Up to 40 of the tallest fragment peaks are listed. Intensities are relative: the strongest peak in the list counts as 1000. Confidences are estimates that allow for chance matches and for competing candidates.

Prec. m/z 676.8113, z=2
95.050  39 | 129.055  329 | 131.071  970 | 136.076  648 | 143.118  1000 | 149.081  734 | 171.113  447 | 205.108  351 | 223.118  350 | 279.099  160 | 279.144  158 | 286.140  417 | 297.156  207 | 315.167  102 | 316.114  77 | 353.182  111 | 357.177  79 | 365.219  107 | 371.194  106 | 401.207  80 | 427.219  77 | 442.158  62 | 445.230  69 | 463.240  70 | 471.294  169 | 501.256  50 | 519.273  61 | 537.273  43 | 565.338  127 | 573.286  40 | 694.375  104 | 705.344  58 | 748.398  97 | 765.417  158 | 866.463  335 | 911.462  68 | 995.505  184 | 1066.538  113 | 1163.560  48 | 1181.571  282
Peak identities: y4 471.294, y6 +YN 748.398, y7 +Y 911.462, b2 +YD 279.099, b3 +Y 442.158, Imm-Y 136.076
Best hit: YDYYYNPNIK, 90%
Modifications: none; Elemental formula: C65H85N13O19; Precursor mass error: -0.3 ppm; Matched intensity: 14%; Bond coverage: 4 of 9; Protein's organism: Plasmodium falciparum

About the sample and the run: The sample was obtained from Plasmodium falciparum 3D7. The sample: strain: 3D7. Digested with trypsin. Note that the data were acquired on Q Exactive HF-X with HCD fragmentation.